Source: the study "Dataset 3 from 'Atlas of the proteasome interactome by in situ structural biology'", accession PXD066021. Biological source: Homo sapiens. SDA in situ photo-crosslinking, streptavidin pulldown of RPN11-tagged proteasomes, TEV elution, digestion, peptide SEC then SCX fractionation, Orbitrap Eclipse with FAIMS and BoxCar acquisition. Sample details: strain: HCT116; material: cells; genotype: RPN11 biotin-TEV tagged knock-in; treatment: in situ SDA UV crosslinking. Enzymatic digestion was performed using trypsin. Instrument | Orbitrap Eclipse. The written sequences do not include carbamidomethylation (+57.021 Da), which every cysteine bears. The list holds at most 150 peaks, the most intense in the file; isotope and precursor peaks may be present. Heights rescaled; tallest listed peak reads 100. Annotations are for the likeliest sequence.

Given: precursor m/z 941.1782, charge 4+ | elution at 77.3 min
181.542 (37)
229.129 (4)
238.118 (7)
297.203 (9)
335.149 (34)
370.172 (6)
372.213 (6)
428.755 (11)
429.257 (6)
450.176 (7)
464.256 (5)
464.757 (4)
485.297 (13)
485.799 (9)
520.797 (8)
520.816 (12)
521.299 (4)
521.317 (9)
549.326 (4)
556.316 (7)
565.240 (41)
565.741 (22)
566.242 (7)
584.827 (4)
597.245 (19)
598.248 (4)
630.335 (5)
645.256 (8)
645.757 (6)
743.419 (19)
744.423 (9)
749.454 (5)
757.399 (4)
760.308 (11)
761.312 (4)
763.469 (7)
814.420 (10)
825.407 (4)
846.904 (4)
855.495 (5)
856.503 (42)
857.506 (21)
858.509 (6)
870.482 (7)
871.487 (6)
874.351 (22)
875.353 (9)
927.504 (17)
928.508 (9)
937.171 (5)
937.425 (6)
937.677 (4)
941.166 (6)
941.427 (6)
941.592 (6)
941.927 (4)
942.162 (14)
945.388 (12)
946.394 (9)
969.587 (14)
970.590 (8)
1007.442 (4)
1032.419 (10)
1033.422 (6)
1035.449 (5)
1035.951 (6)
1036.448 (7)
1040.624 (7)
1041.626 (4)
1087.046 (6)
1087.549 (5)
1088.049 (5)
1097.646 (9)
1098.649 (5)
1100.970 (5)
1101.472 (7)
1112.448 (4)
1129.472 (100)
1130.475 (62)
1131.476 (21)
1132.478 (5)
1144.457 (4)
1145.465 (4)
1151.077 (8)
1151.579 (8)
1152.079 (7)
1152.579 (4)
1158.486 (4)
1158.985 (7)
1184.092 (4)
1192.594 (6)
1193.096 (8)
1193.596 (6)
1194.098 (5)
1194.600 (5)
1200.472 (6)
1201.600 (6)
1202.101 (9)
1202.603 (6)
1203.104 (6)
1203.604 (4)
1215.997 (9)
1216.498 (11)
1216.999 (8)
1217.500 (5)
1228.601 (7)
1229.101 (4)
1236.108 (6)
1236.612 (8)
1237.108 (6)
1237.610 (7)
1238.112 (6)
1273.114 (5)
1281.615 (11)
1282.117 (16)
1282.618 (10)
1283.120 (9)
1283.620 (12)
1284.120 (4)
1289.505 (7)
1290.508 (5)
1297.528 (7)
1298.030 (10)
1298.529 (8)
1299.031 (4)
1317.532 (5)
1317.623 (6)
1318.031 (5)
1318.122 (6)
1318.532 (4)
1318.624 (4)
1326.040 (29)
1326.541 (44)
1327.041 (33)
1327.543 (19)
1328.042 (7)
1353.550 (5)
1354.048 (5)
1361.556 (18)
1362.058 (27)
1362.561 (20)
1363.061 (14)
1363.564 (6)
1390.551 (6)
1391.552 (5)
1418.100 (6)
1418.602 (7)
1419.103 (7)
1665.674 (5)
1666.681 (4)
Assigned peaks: 945.39 [y7], 1361.56 [y23++], 630.34 [b6], 743.42 [b7], 372.21 [b7++], 856.50 [b8], 428.76 [b8++], 969.59 [b9], 485.30 [b9++], 1040.62 [b10], 520.82 [b10++], 1097.65 [b11], 549.33 [b11++], 1087.05 [b20++], 1151.08 [b21++], 1201.60 [b22++], 1281.62 [b23++], 229.13 [y2-NH3], 1192.59 [b22-H2O++], 1273.11 [b23-NH3++], 941.59 [a9], 370.17 [PSAN internal], 429.26 [b8++ 13C], 485.80 [b9++ 13C], 521.32 [b10++ 13C], 744.42 [b7 13C], 857.51 [b8 13C], 858.51 [b8 13C2], 946.39 [y7 13C], 970.59 [b9 13C], 1041.63 [b10 13C], 1087.55 [b20++ 13C], 1088.05 [b20++ 13C2], 1098.65 [b11 13C], 1151.58 [b21++ 13C], 1152.08 [b21++ 13C2], 1152.58 [b21++ 13C3], 1193.10 [b22-H2O++ 13C], 1193.60 [b22-H2O++ 13C2], 1194.10 [b22-H2O++ 13C3], 1202.10 [b22++ 13C], 1202.60 [b22++ 13C2], 1203.10 [b22++ 13C3], 1282.12 [b23++ 13C], 1282.62 [b23++ 13C2], 1283.12 [b23++ 13C3], 1362.06 [y23++ 13C], 1362.56 [y23++ 13C2], 1363.06 [y23++ 13C3]
Candidate: RPYGVGLLIAGYDDMGPHIFQTCPSANYFDCRA
Reliability: 90%
Modifications: only the fixed ones | Precursor mass error: -10.3 ppm | Taxon: Homo sapiens | Observed mass: 3760.684 Da | Peptide ends: one end was not made by the enzyme